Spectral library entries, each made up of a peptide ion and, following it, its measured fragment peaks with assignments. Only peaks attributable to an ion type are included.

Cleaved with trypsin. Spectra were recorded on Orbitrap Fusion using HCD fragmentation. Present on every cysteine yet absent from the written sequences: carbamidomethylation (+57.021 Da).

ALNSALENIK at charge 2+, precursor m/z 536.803
```text
129.102  9 [y1-H2O],
130.086  8 [y1-NH3],
147.113  24 [y1],
157.133  100 [a2],
185.128  38 [b2],
260.197  25 [y2],
299.171  9 [b3],
374.240  9 [y3],
435.737  6 [y8-H2O++],
503.282  13 [y4],
616.365  21 [y5],
687.403  18 [y6],
774.435  22 [y7],
871.456  11 [y8-NH3],
888.477  43 [y8]
```
How sure: secure, 99%